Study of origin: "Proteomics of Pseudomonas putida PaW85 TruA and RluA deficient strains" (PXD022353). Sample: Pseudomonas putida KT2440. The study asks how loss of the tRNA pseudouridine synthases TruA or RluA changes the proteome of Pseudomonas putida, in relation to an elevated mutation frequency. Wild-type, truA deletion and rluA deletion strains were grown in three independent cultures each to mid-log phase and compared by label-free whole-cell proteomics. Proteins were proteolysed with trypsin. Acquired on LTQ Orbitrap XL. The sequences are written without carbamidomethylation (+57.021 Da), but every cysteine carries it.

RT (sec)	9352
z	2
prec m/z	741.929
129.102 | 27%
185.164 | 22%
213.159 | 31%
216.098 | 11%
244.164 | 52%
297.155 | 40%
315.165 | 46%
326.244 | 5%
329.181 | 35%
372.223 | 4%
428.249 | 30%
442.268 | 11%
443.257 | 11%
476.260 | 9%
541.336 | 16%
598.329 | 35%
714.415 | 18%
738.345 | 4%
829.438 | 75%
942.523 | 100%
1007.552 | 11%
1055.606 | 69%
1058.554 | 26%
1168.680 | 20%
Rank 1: VSQLLIDSALAQPK
Posterior probability: 0.99
Modified residues: none
Theoretical neutral mass: 1481.8453 Da
Explained intensity: 80%
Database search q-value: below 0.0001
Protein match: N-acetylmuramate/N-acetylglucosamine kinase (amgK, Q88QT3)
Position in protein: 181-194
Species: Pseudomonas putida
Neutral mass: 1481.843 Da
Ions assigned: y9 942.523, y8 829.438, y10 1055.606, y2 244.164, b3 315.165, b3-18 297.155, internal SQL 329.181, b4 428.249, y1-18 129.102, y11 1168.680, y7 714.415, b5 541.336, internal SQ 216.098, internal SQLL 442.268, y4 443.257, y3 372.223